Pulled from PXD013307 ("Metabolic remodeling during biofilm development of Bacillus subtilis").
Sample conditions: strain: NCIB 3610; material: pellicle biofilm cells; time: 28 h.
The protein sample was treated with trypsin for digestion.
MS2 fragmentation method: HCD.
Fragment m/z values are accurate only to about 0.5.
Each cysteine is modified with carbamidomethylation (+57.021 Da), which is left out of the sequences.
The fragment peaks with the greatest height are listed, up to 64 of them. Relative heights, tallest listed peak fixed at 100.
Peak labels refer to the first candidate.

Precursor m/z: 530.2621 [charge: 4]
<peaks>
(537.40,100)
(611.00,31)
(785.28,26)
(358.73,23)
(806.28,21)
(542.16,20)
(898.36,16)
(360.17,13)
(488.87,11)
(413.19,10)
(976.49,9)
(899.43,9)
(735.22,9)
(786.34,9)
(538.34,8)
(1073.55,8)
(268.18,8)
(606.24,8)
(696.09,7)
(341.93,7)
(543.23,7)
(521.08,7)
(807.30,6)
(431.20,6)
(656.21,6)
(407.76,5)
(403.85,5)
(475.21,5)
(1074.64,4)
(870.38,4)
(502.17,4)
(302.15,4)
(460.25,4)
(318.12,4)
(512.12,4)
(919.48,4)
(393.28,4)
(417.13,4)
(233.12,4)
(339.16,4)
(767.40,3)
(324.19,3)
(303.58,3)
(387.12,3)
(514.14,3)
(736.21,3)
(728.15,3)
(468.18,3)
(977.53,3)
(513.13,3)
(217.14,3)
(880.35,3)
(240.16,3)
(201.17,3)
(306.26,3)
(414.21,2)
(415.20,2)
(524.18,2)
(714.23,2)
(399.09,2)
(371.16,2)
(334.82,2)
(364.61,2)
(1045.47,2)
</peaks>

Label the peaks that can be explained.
[(358.73, "y10³⁺"), (360.17, "y3"), (364.61, "b6²⁺"), (413.19, "b4"), (414.21, "b4 M+1"), (475.21, "y4"), (488.87, "y9²⁺"), (524.18, "b5-H2O"), (537.40, "y10²⁺"), (542.16, "b5"), (543.23, "b5 M+1"), (606.24, "y5"), (611.00, "y11²⁺"), (735.22, "y6"), (736.21, "y6 M+1"), (785.28, "b7"), (786.34, "b7 M+1"), (806.28, "y7"), (807.30, "y7 M+1"), (898.36, "b8"), (899.43, "b8 M+1"), (919.48, "y8"), (976.49, "y9"), (977.53, "y9 M+1"), (1045.47, "b9"), (1073.55, "y10"), (1074.64, "y10 M+1")]

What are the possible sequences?
HGFAEWGLFPGIAEMDGKR (confidence 99%)

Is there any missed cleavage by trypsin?
The number of missed sites is 1: after K18.